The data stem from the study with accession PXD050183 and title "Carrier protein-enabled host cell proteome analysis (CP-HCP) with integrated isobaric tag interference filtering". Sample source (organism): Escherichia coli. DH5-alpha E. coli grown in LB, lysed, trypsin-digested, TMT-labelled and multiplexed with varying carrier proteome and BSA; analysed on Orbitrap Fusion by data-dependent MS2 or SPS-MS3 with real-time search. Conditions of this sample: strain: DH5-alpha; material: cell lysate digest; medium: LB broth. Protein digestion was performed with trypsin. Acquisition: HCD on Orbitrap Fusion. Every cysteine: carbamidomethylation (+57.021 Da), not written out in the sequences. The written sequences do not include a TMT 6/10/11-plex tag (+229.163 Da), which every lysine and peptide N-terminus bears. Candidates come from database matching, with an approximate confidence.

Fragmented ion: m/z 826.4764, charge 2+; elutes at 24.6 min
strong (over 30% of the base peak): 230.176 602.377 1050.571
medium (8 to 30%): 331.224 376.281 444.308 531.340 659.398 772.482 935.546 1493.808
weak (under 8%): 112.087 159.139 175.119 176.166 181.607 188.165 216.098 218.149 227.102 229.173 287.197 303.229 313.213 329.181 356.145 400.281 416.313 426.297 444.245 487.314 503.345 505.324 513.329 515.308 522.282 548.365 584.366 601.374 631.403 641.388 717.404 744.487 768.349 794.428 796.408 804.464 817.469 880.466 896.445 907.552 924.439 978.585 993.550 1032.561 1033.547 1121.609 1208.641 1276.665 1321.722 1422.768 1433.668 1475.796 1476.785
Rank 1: TISQLYDPEK
Confidence in the match: secure
Precursor mass error: +9.0 ppm | Explained intensity: 73% | Backbone bonds with an ion: 9 of 9 | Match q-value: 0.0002 | Protein match: Methionine--tRNA ligase (metG, Q8X7E7) | Species: Escherichia coli | Measured neutral mass: 1650.938 Da | Stretches of unproven order: none
Assignments: 216.098 -> SQ internal, 227.102 -> PE internal, 303.229 -> a1, 329.181 -> ISQ internal, 331.224 -> b1, 376.281 -> y1, 416.313 -> a2, 426.297 -> b2-H2O, 444.308 -> b2, 487.314 -> y2-H2O, 503.345 -> a3, 505.324 -> y2, 513.329 -> b3-H2O, 531.340 -> b3, 584.366 -> y3-H2O, 602.377 -> y3, 631.403 -> a4, 641.388 -> b4-H2O, 659.398 -> b4, 717.404 -> y4, 744.487 -> a5, 772.482 -> b5, 817.469 -> p-H2O++, 880.466 -> y5, 907.552 -> a6, 935.546 -> b6, 993.550 -> y6, 1032.561 -> b7-H2O, 1033.547 -> b7-NH3, 1050.571 -> b7, 1121.609 -> y7, 1208.641 -> y8, 1276.665 -> b9, 1321.722 -> y9